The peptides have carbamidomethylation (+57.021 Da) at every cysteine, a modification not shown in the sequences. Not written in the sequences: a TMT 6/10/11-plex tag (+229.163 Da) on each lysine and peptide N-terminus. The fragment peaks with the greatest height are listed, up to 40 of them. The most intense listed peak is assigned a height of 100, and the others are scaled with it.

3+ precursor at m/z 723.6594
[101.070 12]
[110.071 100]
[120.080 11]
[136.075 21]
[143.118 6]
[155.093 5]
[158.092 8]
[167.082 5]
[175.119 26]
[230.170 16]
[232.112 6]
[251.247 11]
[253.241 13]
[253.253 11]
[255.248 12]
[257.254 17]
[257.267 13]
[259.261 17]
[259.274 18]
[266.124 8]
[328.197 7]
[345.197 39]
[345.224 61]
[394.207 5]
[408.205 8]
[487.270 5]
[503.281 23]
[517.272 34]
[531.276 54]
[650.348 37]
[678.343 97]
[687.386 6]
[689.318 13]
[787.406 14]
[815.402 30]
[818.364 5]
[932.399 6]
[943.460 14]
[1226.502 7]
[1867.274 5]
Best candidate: DWFHQMYNEGN(deam)GN(deam)GLR
Confidence: 0.98
Calculated monoisotopic mass: 2167.9584 Da; Mass error: -1.0 ppm; Share of listed intensity explained: 81%; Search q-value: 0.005; Source protein: Uncharacterized protein (MGAL_10B021921, A0A8B6EXQ9); Location: 155-170; Taxon: Mytilus galloprovincialis; Precursor neutral mass: 2167.956 Da
Fragment annotation:
  175.119 y1
  345.224 y3
  517.272 y5
  689.318 y7
  818.364 y8
  932.399 y9
  1226.502 y11
  345.197 b1
  531.276 b2
  678.343 b3
  815.402 b4
  408.205 b4²⁺
  943.460 b5
  158.092 y1-NH3
  328.197 y3-NH3
  503.281 a2
  650.348 a3
  787.406 a4
  266.124 int(HQ)
  101.070 imm(Q)
  110.071 imm(H)
  120.080 imm(F)
  136.075 imm(Y)
  230.170 whole tag

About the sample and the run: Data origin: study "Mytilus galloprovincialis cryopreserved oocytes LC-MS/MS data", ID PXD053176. Material from Mytilus galloprovincialis was analysed. Sample conditions: material: oocytes; multiplexed conditions: seawater control, DMSO 1.5 M, ethylene glycol 1.5 M, each cryoprotectant with flash freezing or monitored slow freezing; fraction: 3. The proteins underwent trypsin digestion. Recorded on LTQ Orbitrap Elite.